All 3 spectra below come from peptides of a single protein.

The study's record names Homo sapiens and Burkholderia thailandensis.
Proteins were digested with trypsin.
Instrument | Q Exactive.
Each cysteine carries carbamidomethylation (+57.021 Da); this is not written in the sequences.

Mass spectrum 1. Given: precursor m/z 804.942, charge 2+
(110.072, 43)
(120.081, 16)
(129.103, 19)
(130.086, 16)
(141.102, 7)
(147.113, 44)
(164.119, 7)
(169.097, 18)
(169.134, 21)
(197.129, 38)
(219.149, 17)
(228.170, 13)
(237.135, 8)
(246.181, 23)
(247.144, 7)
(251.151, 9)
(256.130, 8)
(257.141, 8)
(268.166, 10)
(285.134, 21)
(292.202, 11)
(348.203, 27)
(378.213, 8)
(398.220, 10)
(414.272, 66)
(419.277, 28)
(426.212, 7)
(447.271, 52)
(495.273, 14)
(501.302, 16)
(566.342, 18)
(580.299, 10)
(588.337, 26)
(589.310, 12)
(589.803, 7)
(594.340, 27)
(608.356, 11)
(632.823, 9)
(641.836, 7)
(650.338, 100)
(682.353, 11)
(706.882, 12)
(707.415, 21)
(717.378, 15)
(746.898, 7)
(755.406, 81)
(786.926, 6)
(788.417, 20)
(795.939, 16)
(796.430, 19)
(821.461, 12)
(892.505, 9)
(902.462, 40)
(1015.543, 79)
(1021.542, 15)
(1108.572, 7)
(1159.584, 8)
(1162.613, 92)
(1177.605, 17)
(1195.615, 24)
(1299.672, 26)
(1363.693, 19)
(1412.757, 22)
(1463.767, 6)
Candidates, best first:
1. VPLHFLNAESSPAVK - 0.99
Fragment assignments:
110.07 immonium H
120.08 immonium F
129.10 y1-H2O+
130.09 y1-NH3+
141.10 PA-CO internal
147.11 y1+
169.10 PA internal
169.13 a2+
197.13 b2+
228.17 y2-H2O+
246.18 y2+
251.15 LH internal
256.13 SPA internal
257.14 HF-CO internal
268.17 PAV internal
285.13 HF internal
292.20 b3-H2O+
348.20 PLH internal
398.22 LHF internal
414.27 y4+
419.28 a4+
447.27 b4+
495.27 PLHF internal
501.30 y5+
566.34 a5+
588.34 y6+
589.31 b11-H2O++
589.80 b11-NH3++
594.34 b5+
608.36 PLHFL internal
650.34 y12++
682.35 b13++
706.88 y13++
717.38 y7+
746.90 y14-NH3++
755.41 y14++
788.42 y8+
795.94 precursor-H2O++
796.43 precursor-NH3++
821.46 b7+
892.51 b8+
902.46 y9+
1015.54 y10+
1021.54 b9+
1108.57 b10+
1162.61 y11+
1177.61 b11-H2O+
1195.62 b11+
1299.67 y12+
1363.69 b13+
1412.76 y13+

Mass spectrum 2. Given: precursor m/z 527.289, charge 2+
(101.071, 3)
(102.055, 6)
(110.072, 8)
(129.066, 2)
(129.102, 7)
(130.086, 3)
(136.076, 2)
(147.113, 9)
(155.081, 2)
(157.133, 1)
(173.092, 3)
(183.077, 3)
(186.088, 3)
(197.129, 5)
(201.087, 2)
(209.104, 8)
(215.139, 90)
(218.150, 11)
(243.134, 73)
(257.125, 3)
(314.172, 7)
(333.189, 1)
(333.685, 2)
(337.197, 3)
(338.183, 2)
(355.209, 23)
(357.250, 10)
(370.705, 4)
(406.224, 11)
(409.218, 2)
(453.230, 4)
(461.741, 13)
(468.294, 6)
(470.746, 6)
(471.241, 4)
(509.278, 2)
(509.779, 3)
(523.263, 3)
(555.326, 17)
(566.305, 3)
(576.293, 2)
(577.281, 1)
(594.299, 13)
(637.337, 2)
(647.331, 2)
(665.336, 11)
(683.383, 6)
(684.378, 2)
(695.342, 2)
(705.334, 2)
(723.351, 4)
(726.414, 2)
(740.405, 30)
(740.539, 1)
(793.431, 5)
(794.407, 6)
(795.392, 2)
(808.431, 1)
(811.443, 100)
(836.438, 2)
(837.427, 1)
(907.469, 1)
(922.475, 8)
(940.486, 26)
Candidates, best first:
1. IEAGQSLHAK - 0.99
Fragment assignments:
101.07 immonium Q
102.06 immonium E
110.07 immonium H
129.07 AG internal
129.10 y1-H2O+
130.09 y1-NH3+
147.11 y1+
173.09 EA-CO internal
183.08 EA-H2O internal
186.09 GQ internal
201.09 EA internal
209.10 HA internal
215.14 a2+
218.15 y2+
243.13 b2+
257.13 AGQ internal
314.17 b3+
333.19 y6-H2O++
333.69 y6-NH3++
337.20 y3-H2O+
338.18 y3-NH3+
355.21 y3+
370.71 y7++
406.22 y8++
409.22 SLHA internal
461.74 y9-H2O++
468.29 y4+
470.75 y9++
555.33 y5+
683.38 y6+
740.41 y7+
793.43 y8-H2O+
811.44 y8+
907.47 b9+
922.48 y9-H2O+
940.49 y9+

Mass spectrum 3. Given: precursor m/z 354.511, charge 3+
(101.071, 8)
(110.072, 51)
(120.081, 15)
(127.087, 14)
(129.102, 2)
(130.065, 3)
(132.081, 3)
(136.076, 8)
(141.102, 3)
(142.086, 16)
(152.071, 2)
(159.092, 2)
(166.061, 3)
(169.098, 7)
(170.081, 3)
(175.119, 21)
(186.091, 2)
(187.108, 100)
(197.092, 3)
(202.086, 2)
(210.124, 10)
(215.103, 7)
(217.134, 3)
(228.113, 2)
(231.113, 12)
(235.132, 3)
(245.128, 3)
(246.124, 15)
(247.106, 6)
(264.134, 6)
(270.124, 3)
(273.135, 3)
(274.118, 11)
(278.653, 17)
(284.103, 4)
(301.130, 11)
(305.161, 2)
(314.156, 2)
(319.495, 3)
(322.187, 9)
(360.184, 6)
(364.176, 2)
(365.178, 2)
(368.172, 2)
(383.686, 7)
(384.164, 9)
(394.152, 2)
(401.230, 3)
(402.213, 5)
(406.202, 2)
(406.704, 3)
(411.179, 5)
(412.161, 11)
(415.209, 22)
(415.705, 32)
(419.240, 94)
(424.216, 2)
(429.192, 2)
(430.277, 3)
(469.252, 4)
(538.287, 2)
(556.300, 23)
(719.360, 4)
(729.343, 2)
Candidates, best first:
1. DVQYHPFR - 0.99
Fragment assignments:
101.07 immonium Q
110.07 immonium H
120.08 immonium F
136.08 immonium Y
175.12 y1+
187.11 a2+
197.09 b2-H2O+
210.12 y3++
215.10 b2+
217.13 PF-CO internal
245.13 PF internal
273.14 YH-CO internal
278.65 y4++
301.13 YH internal
305.16 y2-NH3+
322.19 y2+
360.18 y5++
401.23 y3-H2O+
402.21 y3-NH3+
415.71 y6-NH3++
419.24 y3+
424.22 y6++
538.29 y4-H2O+
556.30 y4+
719.36 y5+

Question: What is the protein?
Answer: Large ribosomal subunit protein bL25 (rplY, Q2T1B8, Burkholderia thailandensis).

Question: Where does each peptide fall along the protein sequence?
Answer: DVQYHPFR (79-86), VPLHFLNAESSPAVK (107-121), IEAGQSLHAK (154-163).

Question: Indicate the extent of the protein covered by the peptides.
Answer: In residues: 33 of 208, or 16%.